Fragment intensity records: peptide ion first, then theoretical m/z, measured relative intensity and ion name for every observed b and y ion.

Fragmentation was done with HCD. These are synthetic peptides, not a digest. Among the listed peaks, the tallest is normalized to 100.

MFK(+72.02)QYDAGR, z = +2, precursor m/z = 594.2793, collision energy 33
175.119 9 y1
232.140 7 y2
279.116 9 b2
303.178 50 y3
418.204 21 y4
455.225 13 y7^2+
479.232 24 b3
528.759 4 y8^2+
581.268 59 y5
607.291 3 b4
709.326 90 y6
909.442 100 y7
1056.511 25 y8

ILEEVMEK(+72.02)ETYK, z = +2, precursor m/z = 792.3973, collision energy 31
147.113 39 y1
227.175 100 b2
310.176 15 y2
356.218 26 b3
411.224 12 y3
435.216 6 y6^2+
485.261 23 b4
500.736 5 y7^2+
540.266 48 y4
550.271 8 y8^2+
584.329 5 b5
587.289 11 b9^2+
679.313 10 y10^2+
715.370 4 b6
740.383 43 y5
844.412 1 b7
869.425 52 y6
1000.466 66 y7
1099.534 46 y8
1173.571 1 b9
1228.577 20 y9
1274.618 1 b10
1357.619 36 y10
1470.703 4 y11

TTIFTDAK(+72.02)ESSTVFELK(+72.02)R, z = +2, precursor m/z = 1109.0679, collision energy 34
175.119 39 y1
203.103 19 b2
316.187 14 b3
375.235 19 y2
463.255 7 b4
488.319 24 y3
617.362 25 y4
750.367 7 b7
764.430 46 y5
863.499 16 y6
964.546 21 y7
1051.578 42 y8
1079.526 6 b9
1138.610 80 y9
1267.653 100 y10
1467.769 71 y11
1538.806 47 y12
1653.833 36 y13
1754.881 35 y14
1901.949 7 y15

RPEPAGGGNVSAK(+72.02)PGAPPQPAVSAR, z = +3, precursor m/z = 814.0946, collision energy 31
175.119 19 y1
246.156 3 y2
252.150 2 y5^2+
254.161 5 b2
333.188 11 y3
383.204 4 b3
413.233 8 y8^2+
418.704 3 b9^2+
432.257 1 y4
461.759 76 y9^2+
468.238 3 b10^2+
503.294 1 y5
511.754 4 b11^2+
525.788 3 y11^2+
547.273 1 b12^2+
551.294 2 b5
574.315 27 y12^2+
600.346 16 y6
608.315 2 b6
647.331 13 b13^2+
665.337 2 b7
674.373 3 y13^2+
722.358 2 b8
759.887 4 b16^2+
808.413 5 b17^2+
825.458 11 y8
836.401 8 b9
922.510 69 y9
935.469 7 b10
993.548 3 y10
1022.501 2 b11
1050.569 10 y11
1093.538 28 b12
1147.622 100 y12
1293.655 32 b13
1347.738 3 y13
1447.729 1 b15
1505.807 1 y15
1518.766 9 b16

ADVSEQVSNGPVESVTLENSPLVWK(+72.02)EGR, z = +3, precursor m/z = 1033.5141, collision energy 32
175.119 100 y1
187.071 4 b2
232.140 35 y2
286.140 5 b3
361.183 62 y3
528.795 20 y8^2+
561.299 60 y4
572.311 22 y9^2+
630.273 25 b6
729.341 26 b7
747.378 75 y5
750.396 22 y12^2+
816.373 21 b8
846.447 3 y6
959.531 26 y7
987.438 4 b10
1056.584 68 y8
1143.616 30 y9
1183.559 4 b12
1185.600 6 y21^2+
1235.135 15 y22^2+
1257.659 10 y10
1312.602 2 b13
1363.685 21 y24^2+
1386.701 12 y11
1399.634 2 b14
1462.712 4 b27^2+
1499.785 8 y12
1600.833 9 y13

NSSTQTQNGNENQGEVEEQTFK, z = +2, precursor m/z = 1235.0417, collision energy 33
147.113 29 y1
202.082 47 b2
294.181 30 y2
395.229 65 y3
523.287 29 y4
652.330 47 y5
781.373 100 y6
880.441 72 y7
1066.505 69 y9
1308.607 43 y11
1437.649 38 y12

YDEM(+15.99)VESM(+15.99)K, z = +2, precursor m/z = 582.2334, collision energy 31
147.113 28 y1
279.098 100 b2
294.148 22 y2
305.149 1 y5^2+
378.667 4 y6^2+
381.180 70 y3
408.140 34 b3
443.188 6 y7^2+
500.702 5 y8^2+
510.223 59 y4
555.176 21 b4
609.291 58 y5
654.244 6 b5
756.327 28 y6
783.287 2 b6
870.319 2 b7
885.369 34 y7
1000.396 42 y8
1017.354 1 b8

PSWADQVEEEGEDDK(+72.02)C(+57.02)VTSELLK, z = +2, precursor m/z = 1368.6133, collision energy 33
185.092 45 b2
260.197 59 y2
371.171 69 b3
557.235 100 b5
589.356 77 y5
690.403 65 y6

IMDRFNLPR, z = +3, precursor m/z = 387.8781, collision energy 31
136.589 1 y2^2+
175.119 19 y1
245.132 3 b2
272.172 5 y2
360.159 1 b3
385.256 1 y3
401.738 12 y6^2+
459.251 44 y7^2+
499.299 2 y4
516.260 2 b4
524.771 100 y8^2+
646.367 2 y5
663.328 1 b5
777.371 3 b6

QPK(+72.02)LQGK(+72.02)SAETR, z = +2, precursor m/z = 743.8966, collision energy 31
175.119 19 y1
226.119 8 b2
276.167 46 y2
405.209 7 y3
426.235 6 b3
474.741 1 y8^2+
476.246 12 y4
531.283 1 y9^2+
539.319 8 b4
563.278 42 y5
606.317 1 b10^2+
631.341 6 y10^2+
667.377 2 b5
679.867 12 y11^2+
724.399 1 b6
763.394 10 y6
820.416 100 y7
924.515 1 b7
948.474 66 y8
1011.547 1 b8
1061.559 33 y9
1261.675 22 y10
1312.674 1 b11
1358.727 1 y11